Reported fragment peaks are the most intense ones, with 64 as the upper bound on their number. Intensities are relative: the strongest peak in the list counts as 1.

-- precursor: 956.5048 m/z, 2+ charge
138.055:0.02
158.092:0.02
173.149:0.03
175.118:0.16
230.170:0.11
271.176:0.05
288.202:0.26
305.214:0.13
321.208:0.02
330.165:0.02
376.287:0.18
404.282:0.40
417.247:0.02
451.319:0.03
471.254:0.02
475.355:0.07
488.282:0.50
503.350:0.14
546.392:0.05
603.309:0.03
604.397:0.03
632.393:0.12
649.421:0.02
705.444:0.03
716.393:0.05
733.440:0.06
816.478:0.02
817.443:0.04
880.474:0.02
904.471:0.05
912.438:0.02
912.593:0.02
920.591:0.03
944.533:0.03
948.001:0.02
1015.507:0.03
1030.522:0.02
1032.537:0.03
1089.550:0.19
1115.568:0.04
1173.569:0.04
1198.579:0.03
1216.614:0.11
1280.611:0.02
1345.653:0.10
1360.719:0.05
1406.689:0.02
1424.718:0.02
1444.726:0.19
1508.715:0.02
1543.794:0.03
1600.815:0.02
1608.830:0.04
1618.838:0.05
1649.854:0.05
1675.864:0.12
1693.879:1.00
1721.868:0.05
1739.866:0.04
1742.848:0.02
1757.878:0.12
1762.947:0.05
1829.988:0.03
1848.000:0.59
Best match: [TMTpro]-VVETM[Oxidation]QSTLDAEIR (99%)
Mods: a TMTpro tag on the N-terminus and oxidation on M5; Molecular formula: C74[13C]7H139N19[15N]2O29S; Precursor mass error: +0.3 ppm; Share of listed intensity explained: 52%; Bond coverage: 13 of 13; Taxon: Mus musculus; Order not shown by the fragments: none
Marked peaks:
y1-NH3 158.092
y1 175.118
y2-NH3 271.176
y2 288.202
whole tag 305.214
int. VET 330.165
a1 376.287
b1 404.282
y3 417.247
y4-NH3 471.254
a2 475.355
y4 488.282
b2 503.350
y5 603.309
a3 604.397
b3 632.393
a4 705.444
y6 716.393
b4 733.440
b5-CH4SO 816.478
y7 817.443
b5 880.474
y8 904.471
b6-CH4SO 944.533
y9-NH3 1015.507
y9 1032.537
y10-CH4SO 1115.568
y11-CH4SO 1216.614
y11 1280.611
y12-CH4SO 1345.653
b10-CH4SO 1360.719
b10 1424.718
y13-CH4SO 1444.726
y13 1508.715

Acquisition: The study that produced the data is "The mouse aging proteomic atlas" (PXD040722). The sample under study is from Mus musculus. Recorded for this sample: strain: C57BL/6J; genotype: wild type; mixed in run: ages 6, 15, 24 and 30 months. Protein digestion was performed with trypsin. Note that the instrument was Orbitrap Fusion Lumos.